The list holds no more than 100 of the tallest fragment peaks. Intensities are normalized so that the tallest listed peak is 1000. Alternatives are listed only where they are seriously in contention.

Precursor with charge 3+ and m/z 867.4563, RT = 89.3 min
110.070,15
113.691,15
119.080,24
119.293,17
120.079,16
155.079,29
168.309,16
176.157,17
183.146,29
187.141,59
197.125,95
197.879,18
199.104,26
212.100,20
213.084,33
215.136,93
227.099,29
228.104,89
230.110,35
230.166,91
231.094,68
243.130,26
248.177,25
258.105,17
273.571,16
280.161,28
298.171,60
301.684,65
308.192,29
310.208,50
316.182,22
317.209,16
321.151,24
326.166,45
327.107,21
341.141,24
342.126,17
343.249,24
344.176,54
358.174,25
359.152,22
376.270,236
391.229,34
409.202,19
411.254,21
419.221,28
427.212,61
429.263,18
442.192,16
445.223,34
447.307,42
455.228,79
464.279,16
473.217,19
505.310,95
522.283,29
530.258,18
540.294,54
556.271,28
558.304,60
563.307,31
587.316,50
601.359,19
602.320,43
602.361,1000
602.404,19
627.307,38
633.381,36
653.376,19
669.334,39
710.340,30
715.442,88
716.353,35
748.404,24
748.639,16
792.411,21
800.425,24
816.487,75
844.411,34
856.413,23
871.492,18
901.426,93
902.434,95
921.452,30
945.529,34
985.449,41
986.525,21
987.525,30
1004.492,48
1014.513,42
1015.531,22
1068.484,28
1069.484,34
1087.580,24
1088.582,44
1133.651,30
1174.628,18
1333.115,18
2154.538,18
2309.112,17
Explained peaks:
376.270,y1 +K(tmt)
505.310,y2 +E
602.361,y3 +P
301.684,y3²⁺
715.442,y4 +I
816.487,y5 +T
945.529,y6 +E
1174.628,y8 +TQ
215.136,b2 +IT
429.263,b4 +LT
558.304,b5 +E
800.425,b7 +IE
197.125,b2-H2O
310.208,b3-H2O
411.254,b4-H2O
540.294,b5-H2O
653.376,b6-H2O
187.141,a2
199.104,internal EP-CO
212.100,internal TQ-H2O
213.084,internal TE-H2O
227.099,internal EP
230.110,internal TQ
231.094,internal TE
243.130,internal EI
258.105,internal QE
298.171,internal TLT-H2O
308.192,internal PPL
316.182,internal TLT
326.166,internal LTE-H2O
341.141,internal TQE-H2O
344.176,internal LTE
358.174,internal PLM(ox)
359.152,internal TQE
445.223,internal TLTE
455.228,internal PPLM(ox)
473.217,internal TEIE
530.258,internal PLM(ox)TA
556.271,internal PPLM(ox)T
627.307,internal PPLM(ox)TA
230.166,intact tag
Proposed peptides: {"ITLTEIEPPLM(ox)TATQETIPEK(tmt)": "fairly high"}
Modifications: oxidation on M11 and a TMT 6/10/11-plex tag on K21
Formula: C112[13C]4H195N24[15N]O39S
Intensity explained: 62%
Bonds covered: 11 of 20
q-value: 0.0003
Organism: Mus musculus
Residues the ladder does not order: I1-T2, L3-T4, I6-E7, P8-A13, T14-Q15

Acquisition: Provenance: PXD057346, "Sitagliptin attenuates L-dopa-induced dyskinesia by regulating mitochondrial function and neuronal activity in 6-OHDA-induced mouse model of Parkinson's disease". The biological material was derived from Mus musculus. Conditions of this sample: run type: fraction series; material: striatum; mixed conditions: vehicle + L-dopa and sitagliptin + L-dopa; fraction: fraction 09. Digestion was done with trypsin. MS instrument: Orbitrap Exploris 240 | fragmentation: HCD.